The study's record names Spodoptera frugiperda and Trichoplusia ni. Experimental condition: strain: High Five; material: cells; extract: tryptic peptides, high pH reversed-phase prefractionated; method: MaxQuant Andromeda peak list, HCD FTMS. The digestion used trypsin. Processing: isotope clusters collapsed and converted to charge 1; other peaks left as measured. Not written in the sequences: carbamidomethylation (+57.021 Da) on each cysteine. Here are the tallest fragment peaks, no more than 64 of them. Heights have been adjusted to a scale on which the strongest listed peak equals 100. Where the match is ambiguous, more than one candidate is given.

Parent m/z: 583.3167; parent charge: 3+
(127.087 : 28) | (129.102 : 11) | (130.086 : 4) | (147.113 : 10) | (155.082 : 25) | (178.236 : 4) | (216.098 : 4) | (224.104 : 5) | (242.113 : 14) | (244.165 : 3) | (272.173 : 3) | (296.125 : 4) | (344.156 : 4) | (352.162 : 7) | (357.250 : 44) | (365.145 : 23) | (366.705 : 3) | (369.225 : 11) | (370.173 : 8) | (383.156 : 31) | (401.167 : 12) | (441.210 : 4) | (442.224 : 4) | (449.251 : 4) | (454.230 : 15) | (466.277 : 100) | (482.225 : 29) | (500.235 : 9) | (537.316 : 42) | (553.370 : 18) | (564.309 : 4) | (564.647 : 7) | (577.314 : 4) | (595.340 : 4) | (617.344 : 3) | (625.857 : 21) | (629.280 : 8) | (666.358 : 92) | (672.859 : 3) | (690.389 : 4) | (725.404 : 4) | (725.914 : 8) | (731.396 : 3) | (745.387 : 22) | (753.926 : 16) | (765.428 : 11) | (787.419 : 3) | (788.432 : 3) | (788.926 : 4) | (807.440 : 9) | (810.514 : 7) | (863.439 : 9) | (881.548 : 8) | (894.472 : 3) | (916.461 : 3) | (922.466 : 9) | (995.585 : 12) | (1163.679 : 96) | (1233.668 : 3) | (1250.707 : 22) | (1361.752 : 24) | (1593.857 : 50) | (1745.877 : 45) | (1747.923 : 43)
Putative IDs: {"GPSGAQSPANAEKPVPLK": 0.99}
Precursor error: +1.0 ppm
Intensity explained: 49%
Backbone bonds with an ion: 13 of 17
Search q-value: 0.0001
Measured neutral mass: 1746.928 Da
Residues the ladder does not order: P8-A9, E12-K13, P14-V15, P16-L17
Assigned peaks:
1163.679  y11
1593.857  y16
357.250  y3
1747.923  prec
127.087  a2
155.082  b2
1361.752  y13-NH3
1250.707  y12
625.857  y12++
553.370  y5
753.926  y15++
242.113  b3
995.585  y9
129.102  y1-H2O
147.113  y1
370.173  b5
881.548  y8
564.647  y17+++ iso1
810.514  y7
352.162  b5-H2O
224.104  b3-H2O
216.098  internal-QS
725.404  y14++
577.314  prec-H2O+++
564.309  y17+++
788.926  y16-NH3++
344.156  internal-SGAQ
441.210  internal-PSGAQ
130.086  y1-NH3
617.344  y12-NH3++
788.432  y16-H2O++
1233.668  y12-NH3